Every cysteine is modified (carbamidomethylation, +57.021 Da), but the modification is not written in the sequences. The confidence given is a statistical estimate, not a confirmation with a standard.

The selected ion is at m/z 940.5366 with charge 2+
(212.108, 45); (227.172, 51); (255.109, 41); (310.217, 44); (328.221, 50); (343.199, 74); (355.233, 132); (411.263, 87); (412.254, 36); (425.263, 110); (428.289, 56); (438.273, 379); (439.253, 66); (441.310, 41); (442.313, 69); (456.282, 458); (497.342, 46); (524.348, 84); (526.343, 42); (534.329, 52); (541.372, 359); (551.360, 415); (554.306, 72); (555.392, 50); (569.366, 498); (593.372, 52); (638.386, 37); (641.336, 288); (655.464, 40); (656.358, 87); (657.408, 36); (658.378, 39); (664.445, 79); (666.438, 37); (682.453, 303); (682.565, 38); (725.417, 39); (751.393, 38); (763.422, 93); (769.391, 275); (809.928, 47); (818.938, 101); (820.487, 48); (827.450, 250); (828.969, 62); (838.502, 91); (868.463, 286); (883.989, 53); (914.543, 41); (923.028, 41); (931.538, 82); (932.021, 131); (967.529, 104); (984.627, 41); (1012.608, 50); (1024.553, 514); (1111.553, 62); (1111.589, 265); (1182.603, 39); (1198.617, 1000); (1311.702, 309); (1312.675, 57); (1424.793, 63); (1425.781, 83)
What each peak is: [(425.263, "y3 +HIR"), (554.306, "y4 +E"), (641.336, "y5 +S"), (769.391, "y6 +Q"), (868.463, "y7 +V"), (967.529, "y8 +V"), (1024.553, "y9 +G"), (1111.589, "y10 +S"), (1198.617, "y11 +S"), (1311.702, "y12 +I"), (656.358, "y12++"), (1424.793, "y13 +L"), (763.422, "y14++ +T"), (827.450, "y15++ +Q"), (883.989, "y16++ +L"), (227.172, "b2 +LL"), (355.233, "b3 +Q"), (456.282, "b4 +T"), (569.366, "b5 +L"), (682.453, "b6 +I"), (1012.608, "b10"), (751.393, "y6-H2O"), (818.938, "y15-NH3++"), (438.273, "b4-H2O"), (439.253, "b4-NH3"), (551.360, "b5-H2O"), (664.445, "b6-H2O"), (838.502, "b8-H2O"), (428.289, "a4"), (541.372, "a5"), (931.538, "p-H2O++"), (932.021, "p-NH3++"), (328.221, "TLI internal"), (343.199, "LQT internal")]
Plausible peptides:
1. LLQTLISSGVVQSEHIR (confident, 99%)
Modified residues: none
Elemental formula: C82H142N24O26
Mass error: +3.2 ppm
Intensity explained: 83%
Bond coverage: 14 of 16
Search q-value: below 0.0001

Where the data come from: The sample was prepared from Adineta vaga. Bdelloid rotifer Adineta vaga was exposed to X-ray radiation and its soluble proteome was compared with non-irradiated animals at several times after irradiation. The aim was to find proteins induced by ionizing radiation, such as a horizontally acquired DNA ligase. Experimental condition: material: whole animal soluble protein extract. Proteins were digested with trypsin. Instrument of acquisition: timsTOF Pro.